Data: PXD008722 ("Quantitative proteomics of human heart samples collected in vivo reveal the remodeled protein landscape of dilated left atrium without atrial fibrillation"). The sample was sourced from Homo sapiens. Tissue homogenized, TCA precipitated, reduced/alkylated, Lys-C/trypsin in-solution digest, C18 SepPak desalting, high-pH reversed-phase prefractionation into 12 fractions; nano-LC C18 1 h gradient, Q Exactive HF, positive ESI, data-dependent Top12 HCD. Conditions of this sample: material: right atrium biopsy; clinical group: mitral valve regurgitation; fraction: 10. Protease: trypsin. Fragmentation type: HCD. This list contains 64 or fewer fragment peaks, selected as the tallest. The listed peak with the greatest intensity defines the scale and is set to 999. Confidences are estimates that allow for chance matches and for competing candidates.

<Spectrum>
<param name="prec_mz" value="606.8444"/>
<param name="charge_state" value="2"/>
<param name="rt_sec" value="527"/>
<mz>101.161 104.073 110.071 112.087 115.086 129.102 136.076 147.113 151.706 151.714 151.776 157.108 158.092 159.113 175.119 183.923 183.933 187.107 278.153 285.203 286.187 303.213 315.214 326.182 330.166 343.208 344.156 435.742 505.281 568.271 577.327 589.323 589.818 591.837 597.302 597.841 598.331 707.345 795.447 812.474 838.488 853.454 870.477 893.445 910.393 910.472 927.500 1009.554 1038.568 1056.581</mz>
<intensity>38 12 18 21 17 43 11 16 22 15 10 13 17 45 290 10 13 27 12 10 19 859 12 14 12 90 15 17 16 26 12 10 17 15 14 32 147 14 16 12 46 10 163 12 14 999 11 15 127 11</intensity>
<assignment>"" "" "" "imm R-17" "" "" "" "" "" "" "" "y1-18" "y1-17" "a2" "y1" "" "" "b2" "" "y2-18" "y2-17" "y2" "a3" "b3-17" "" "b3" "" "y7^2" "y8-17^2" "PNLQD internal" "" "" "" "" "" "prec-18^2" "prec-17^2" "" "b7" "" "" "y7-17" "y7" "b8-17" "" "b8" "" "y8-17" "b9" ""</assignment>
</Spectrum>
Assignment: SVRPNLQDKR
ID confidence: 0.99
Modifications: none
Molecular formula: C50H89N19O16
Cleavages seen: 5 of 9
Neutral mass: 1211.674 Da